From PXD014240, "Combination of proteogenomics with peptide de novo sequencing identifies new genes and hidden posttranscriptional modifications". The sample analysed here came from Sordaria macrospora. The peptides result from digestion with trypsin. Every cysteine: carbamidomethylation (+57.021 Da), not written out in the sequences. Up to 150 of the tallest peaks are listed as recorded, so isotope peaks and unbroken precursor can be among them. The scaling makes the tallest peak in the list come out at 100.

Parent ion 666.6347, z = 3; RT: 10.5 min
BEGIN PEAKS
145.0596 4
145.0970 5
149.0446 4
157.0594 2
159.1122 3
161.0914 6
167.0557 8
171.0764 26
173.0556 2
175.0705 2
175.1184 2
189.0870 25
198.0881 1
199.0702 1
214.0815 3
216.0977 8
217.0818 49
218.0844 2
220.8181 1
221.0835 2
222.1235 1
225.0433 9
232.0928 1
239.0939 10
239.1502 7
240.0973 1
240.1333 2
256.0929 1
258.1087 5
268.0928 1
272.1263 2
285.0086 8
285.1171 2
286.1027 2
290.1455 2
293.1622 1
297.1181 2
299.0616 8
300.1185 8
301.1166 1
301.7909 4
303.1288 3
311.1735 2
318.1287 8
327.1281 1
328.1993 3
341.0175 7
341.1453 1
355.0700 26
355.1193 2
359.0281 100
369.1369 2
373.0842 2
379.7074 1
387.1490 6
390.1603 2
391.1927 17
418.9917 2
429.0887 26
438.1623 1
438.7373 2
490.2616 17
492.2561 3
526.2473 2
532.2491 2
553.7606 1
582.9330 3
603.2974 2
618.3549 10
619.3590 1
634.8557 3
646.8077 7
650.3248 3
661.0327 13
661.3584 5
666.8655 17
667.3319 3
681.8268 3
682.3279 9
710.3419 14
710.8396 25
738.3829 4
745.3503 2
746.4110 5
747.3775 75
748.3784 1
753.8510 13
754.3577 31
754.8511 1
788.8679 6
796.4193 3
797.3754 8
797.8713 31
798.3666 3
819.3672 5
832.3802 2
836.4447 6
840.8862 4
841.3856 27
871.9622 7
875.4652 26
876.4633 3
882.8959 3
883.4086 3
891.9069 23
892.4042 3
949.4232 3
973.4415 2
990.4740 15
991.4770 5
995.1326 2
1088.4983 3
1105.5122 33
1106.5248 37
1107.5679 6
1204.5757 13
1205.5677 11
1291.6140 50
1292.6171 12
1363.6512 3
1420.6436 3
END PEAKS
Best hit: TDTSSSGASVDDEQKVTRD
Reliability: confident, 99%
PTMs: none; Formula: C77H128N24O38; Calculated mass: 1996.8821 Da; Share of listed intensity explained: 39%
Ions assigned: 1291.6140 -> y11; 217.0818 -> b2; 1106.5248 -> y9 M+1; 1105.5122 -> y9; 875.4652 -> y7; 189.0870 -> a2; 391.1927 -> y3; 490.2616 -> y4; 990.4740 -> y8; 710.3419 -> y13²⁺; 1204.5757 -> y10; 753.8510 -> y14²⁺; 1292.6171 -> y11 M+1; 618.3549 -> y5; 318.1287 -> b3; 797.3754 -> y15²⁺; 300.1185 -> b3-H2O; 216.0977 -> int(SGA); 387.1490 -> b4-H2O; 788.8679 -> y15-NH3²⁺; 746.4110 -> y6; 991.4770 -> y8 M+1; 840.8862 -> y16²⁺; 1088.4983 -> y9-NH3; 303.1288 -> int(SSGA); 681.8268 -> y12²⁺; 882.8959 -> y17-NH3²⁺; 214.0815 -> int(SSG-H2O); 876.4633 -> y7 M+1; 745.3503 -> y14-NH3²⁺; 290.1455 -> y2; 832.3802 -> y16-NH3²⁺; 218.0844 -> b2 M+1; 232.0928 -> int(SSG); 198.0881 -> int(SGA-H2O); 199.0702 -> b2-H2O; 619.3590 -> y5 M+1